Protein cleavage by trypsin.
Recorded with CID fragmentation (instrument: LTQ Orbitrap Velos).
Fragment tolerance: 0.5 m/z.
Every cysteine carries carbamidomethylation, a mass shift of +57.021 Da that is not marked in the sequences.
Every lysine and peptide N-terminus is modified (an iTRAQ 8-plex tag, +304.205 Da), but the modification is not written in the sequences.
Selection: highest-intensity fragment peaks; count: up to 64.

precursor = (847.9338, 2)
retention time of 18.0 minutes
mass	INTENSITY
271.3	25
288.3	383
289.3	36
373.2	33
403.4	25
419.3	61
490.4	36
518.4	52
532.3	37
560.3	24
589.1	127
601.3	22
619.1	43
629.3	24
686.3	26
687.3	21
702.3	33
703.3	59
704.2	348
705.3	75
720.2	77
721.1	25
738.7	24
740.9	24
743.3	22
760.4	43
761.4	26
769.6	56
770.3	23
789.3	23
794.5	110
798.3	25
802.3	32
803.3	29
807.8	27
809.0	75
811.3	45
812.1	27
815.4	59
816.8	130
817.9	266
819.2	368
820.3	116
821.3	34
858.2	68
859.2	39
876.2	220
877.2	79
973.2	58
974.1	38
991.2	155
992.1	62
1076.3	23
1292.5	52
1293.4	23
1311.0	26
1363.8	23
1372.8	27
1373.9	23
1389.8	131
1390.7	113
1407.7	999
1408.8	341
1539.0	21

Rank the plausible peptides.
NVADDTRSEDLR
Confidence: 99%
Alternatives: -

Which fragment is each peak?
1407.7 is b10 | 288.3 is y2 | 819.2 is b5 | 704.2 is b4 | 1408.8 is b10 isotope | 876.2 is y7 | 991.2 is y8 | 589.1 is b3 | 820.3 is b5 isotope | 877.2 is y7 isotope | 705.3 is b4 isotope | 858.2 is y7-H2O | 992.1 is y8 isotope | 973.2 is y8-H2O | 1292.5 is b9 | 619.1 is y5 | 974.1 is y8-H2O isotope | 532.3 is y4 | 802.3 is b5-NH3 | 686.3 is b4-H2O | 1293.4 is b9 isotope | 1076.3 is b7

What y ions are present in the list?
y2, y4, y5, y7 and y8.